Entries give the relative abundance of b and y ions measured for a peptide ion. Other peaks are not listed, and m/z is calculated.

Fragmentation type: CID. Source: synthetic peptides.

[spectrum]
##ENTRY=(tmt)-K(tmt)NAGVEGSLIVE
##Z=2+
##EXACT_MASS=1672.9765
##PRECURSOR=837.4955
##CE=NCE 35
529.324 50 [b6++]
557.835 20 [b7++]
587.428 30 [b1+]
601.351 240 [b8++]
657.893 690 [b9++]
701.471 40 [b2+]
714.435 1000 [b10++]
763.969 690 [b11++]
772.508 30 [b3+]
928.598 30 [b5+]
1057.641 30 [b6+]
1201.694 10 [b8+]
1314.778 20 [b9+]
1427.862 10 [b10+]

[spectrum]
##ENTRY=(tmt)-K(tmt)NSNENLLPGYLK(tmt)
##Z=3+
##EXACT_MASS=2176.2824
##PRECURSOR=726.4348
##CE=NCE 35
376.276 50 [y1+]
403.752 80 [y5++]
451.777 10 [b4++]
460.294 20 [y6++]
489.360 50 [y2+]
516.836 40 [y7++]
573.858 220 [y8++]
629.861 440 [b7++]
638.379 20 [y9++]
652.423 60 [y3+]
686.403 1000 [b8++]
695.401 50 [y10++]
701.471 20 [b2+]
709.445 90 [y4+]
763.441 20 [b10++]
806.497 730 [y5+]
844.972 30 [b11++]
901.514 30 [b12++]
902.546 10 [b4+]
919.581 60 [y6+]
1032.666 10 [y7+]
1146.708 10 [y8+]
1258.716 20 [b7+]
1371.800 50 [b8+]

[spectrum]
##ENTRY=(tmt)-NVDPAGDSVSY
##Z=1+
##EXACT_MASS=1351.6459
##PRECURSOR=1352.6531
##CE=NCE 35
443.282 60 [b2+]
558.308 1000 [b3+]
655.361 20 [b4+]
698.299 20 [y7+]
726.398 80 [b5+]
783.420 40 [b6+]
795.352 130 [y8+]
898.447 640 [b7+]
985.479 160 [b8+]
1084.547 240 [b9+]
1171.579 170 [b10+]

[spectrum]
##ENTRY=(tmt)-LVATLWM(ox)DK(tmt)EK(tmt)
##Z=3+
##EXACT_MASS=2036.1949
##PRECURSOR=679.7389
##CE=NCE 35
431.792 1000 [y3++]
766.949 400 [b9++]
798.447 200 [y9++]
847.981 400 [y10++]